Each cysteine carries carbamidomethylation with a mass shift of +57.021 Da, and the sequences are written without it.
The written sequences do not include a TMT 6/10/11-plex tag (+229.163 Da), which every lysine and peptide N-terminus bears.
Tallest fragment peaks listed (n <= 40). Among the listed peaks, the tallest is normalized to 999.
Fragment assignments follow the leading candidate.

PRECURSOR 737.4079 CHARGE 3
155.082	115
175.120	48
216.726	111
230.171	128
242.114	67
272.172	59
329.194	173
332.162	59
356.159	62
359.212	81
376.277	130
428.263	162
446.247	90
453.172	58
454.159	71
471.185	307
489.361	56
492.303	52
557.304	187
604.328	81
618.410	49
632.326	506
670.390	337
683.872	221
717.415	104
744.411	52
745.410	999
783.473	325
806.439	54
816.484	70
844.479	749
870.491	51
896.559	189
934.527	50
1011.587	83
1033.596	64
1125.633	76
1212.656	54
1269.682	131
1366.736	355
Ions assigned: 175.120: y1; 272.172: y2; 329.194: y3; 428.263: y4; 557.304: y5; 670.390: y6; 783.473: y7; 896.559: y8; 1011.587: y9; 1125.633: y10; 1212.656: y11; 1269.682: y12; 1366.736: y13; 683.872: y13²⁺; 359.212: b1; 446.247: b2; 632.326: b3; 745.410: b4; 844.479: b5; 604.328: a3; 717.415: a4; 816.484: a5; 155.082: int(PG); 242.114: int(PGS); 356.159: int(PGSN); 471.185: int(PGSND); 230.171: intact tag
Putative peptide: ESWLVPGSNDLLLEVGPR (0.99)
Modified residues: only the fixed ones; Elemental formula: C97[13C]4H161N24[15N]O30; Precursor mass error: +3.3 ppm; Bond coverage: 17 of 17; Source protein: Phosphoribosylformylglycinamidine synthase (Pfas, D4AB17); Residues: 76-93; Residues whose order the peaks leave open: none

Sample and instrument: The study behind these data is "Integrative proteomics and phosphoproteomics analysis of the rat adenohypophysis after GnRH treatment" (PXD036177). Species of origin: Rattus norvegicus. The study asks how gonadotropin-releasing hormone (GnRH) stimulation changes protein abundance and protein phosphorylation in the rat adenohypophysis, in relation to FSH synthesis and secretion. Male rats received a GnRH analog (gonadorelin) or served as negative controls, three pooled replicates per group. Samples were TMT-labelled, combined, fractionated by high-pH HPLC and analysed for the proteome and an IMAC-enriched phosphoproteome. Cleavage enzyme: trypsin. Setup: Q Exactive HF, HCD.